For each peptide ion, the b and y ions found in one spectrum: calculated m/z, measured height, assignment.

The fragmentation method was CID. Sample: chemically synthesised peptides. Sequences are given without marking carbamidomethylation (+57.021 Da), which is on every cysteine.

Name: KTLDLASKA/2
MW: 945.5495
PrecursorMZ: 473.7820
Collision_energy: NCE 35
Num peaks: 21
218.150 112 y2
230.150 46 b2
245.155 4 y5(2+)
286.176 16 b5(2+)
305.182 162 y3
321.695 8 b6(2+)
343.234 67 b3
359.211 26 y7(2+)
365.211 13 b7(2+)
376.219 120 y4
409.735 26 y8(2+)
429.258 830 b8(2+)
458.261 408 b4
489.303 410 y5
571.345 127 b5
604.330 148 y6
642.382 346 b6
717.414 381 y7
729.414 594 b7
818.462 999 y8
857.509 58 b8

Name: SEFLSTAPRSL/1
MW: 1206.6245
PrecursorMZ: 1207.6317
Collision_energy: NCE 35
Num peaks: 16
364.150 19 b3
375.235 3 y3
472.288 96 y4
477.234 16 b4
543.325 94 y5
564.266 7 b5
644.373 38 y6
665.314 6 b6
731.405 50 y7
736.351 21 b7
833.404 2 b8
844.489 44 y8
989.505 205 b9
991.557 999 y9
1076.537 119 b10
1120.600 15 y10

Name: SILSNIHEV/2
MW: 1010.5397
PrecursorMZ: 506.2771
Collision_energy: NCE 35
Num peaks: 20
201.123 318 b2
247.129 7 y2
249.140 15 y4(2+)
306.161 2 y5(2+)
314.207 121 b3
383.216 21 b7(2+)
384.188 129 y3
401.239 47 b4
406.219 320 y7(2+)
447.738 65 b8(2+)
462.761 16 y8(2+)
497.272 295 y4
515.282 9 b5
611.315 122 y5
628.366 42 b6
698.347 402 y6
765.425 19 b7
811.431 999 y7
894.468 14 b8
924.515 1 y8

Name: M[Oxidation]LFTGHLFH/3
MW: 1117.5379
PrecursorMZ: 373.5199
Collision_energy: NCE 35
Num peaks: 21
152.076 1 y2(2+)
156.077 62 y1
261.127 64 b2
277.148 12 y4(2+)
303.145 13 y2
305.658 21 y5(2+)
352.165 999 b6(2+)
356.182 318 y6(2+)
408.195 6 b3
408.707 21 b7(2+)
416.229 24 y3
429.716 304 y7(2+)
482.241 129 b8(2+)
486.259 71 y8(2+)
509.243 3 b4
553.288 2 y4
566.264 2 b5
610.310 9 y5
703.323 3 b6
711.357 2 y6
816.407 2 b7

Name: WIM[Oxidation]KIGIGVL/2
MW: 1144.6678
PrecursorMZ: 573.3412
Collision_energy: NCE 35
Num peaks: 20
231.170 19 y2
288.192 40 y3
300.171 184 b2
350.242 1 y7(2+)
373.207 5 b6(2+)
401.276 33 y4
423.760 15 y8(2+)
447.206 166 b3
458.260 137 b8(2+)
458.297 137 y5
480.302 67 y9(2+)
507.794 766 b9(2+)
688.385 126 b5
699.476 219 y7
745.407 43 b6
846.512 999 y8
858.491 176 b7
915.512 95 b8
959.596 50 y9
1014.581 64 b9

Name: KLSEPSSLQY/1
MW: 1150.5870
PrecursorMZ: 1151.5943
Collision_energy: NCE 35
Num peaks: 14
329.218 9 b3
423.224 16 y3
458.261 41 b4
510.256 14 y4
555.314 24 b5
597.288 13 y5
642.346 82 b6
694.341 999 y6
729.378 175 b7
823.383 58 y7
842.462 606 b8
910.415 42 y8
970.520 832 b9
1023.499 65 y9

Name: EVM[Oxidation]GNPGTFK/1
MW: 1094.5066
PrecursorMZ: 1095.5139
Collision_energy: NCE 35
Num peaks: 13
376.154 4 b3
395.229 10 y3
452.250 15 y4
547.218 22 b5
549.303 999 y5
644.271 11 b6
663.346 68 y6
701.292 27 b7
720.367 150 y7
802.340 85 b8
867.403 146 y8
949.408 135 b9
966.471 78 y9

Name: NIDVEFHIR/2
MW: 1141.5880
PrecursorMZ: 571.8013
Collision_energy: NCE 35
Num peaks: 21
175.119 31 y1
228.134 155 b2
286.669 7 y4(2+)
288.203 70 y2
343.161 169 b3
351.190 4 y5(2+)
400.724 29 y6(2+)
425.262 122 y3
428.203 1 b7(2+)
442.230 76 b4
458.238 338 y7(2+)
514.780 111 y8(2+)
571.272 1 b5
572.330 1 y4
701.373 417 y5
718.341 34 b6
800.441 243 y6
855.400 82 b7
915.468 999 y7
968.484 62 b8
1028.552 15 y8

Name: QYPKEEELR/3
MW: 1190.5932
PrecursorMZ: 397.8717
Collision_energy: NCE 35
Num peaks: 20
144.605 1 y2(2+)
175.119 21 y1
209.126 1 y3(2+)
259.142 2 b4(2+)
288.203 90 y2
292.129 41 b2
323.663 16 b5(2+)
338.169 14 y5(2+)
389.182 8 b3
402.217 51 y6(2+)
417.246 59 y3
450.743 999 y7(2+)
452.706 12 b7(2+)
509.248 2 b8(2+)
517.277 2 b4
532.275 13 y8(2+)
546.288 29 y4
646.320 1 b5
675.331 20 y5
803.426 1 y6

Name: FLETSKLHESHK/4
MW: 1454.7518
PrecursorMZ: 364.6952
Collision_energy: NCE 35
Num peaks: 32
124.406 1 y3(3+)
147.113 47 y1
186.106 9 y3(2+)
213.107 15 y5(3+)
250.801 38 y6(3+)
261.160 208 b2
284.172 39 y2
293.500 36 y7(3+)
319.512 192 b8(3+)
322.510 18 y8(3+)
356.193 365 y9(3+)
362.526 1 b9(3+)
371.204 49 y3
375.698 31 y6(2+)
390.202 49 b3
391.536 51 b10(3+)
399.207 306 y10(3+)
410.234 46 b7(2+)
437.223 999 b11(3+)
439.746 126 y7(2+)
478.764 107 b8(2+)
483.262 91 y8(2+)
491.250 18 b4
500.246 45 y4
533.786 290 y9(2+)
543.285 25 b9(2+)
578.282 3 b5
598.307 44 y10(2+)
637.305 8 y5
655.330 1 b11(2+)
750.389 3 y6
819.461 7 b7

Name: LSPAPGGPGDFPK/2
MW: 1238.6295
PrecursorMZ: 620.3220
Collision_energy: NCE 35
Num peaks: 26
201.123 5 b2
244.166 6 y2
298.176 4 b3
359.182 1 y7(2+)
369.213 56 b4
391.234 21 y3
436.219 99 y9(2+)
466.266 2 b5
471.738 1 y10(2+)
506.261 1 y4
520.264 999 y11(2+)
523.287 2 b6
563.780 35 y12(2+)
580.309 5 b7
660.335 6 y6
677.362 1 b8
717.357 5 y7
734.383 1 b9
774.378 5 y8
849.410 14 b10
871.431 250 y9
942.468 9 y10
996.479 8 b11
1039.521 35 y11
1093.531 1 b12
1126.553 1 y12